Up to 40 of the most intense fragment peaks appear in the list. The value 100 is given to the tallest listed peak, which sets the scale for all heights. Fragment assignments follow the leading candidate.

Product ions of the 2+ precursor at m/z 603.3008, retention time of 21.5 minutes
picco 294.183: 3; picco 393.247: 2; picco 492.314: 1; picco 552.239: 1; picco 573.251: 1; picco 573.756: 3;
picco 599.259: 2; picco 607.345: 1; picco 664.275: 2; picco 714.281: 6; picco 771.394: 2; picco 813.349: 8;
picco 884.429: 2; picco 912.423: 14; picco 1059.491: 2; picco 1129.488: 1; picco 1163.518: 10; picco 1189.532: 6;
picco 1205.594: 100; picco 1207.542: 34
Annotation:
y2	294.183
y3	393.247
y4	492.314
b4	599.259
y5	607.345
b5	714.281
b6	813.349
a7	884.429
b7	912.423
b8	1059.491
precursor	1205.594
Best hit: (+26)-RWDDDVVFK
Certainty: moderate
Precursor neutral mass: 1204.587 Da

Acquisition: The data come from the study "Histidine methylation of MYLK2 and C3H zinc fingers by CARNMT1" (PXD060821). Organisms in this study: Caenorhabditis elegans and Homo sapiens. Digestion was done with trypsin. Source instrument: timsTOF Pro.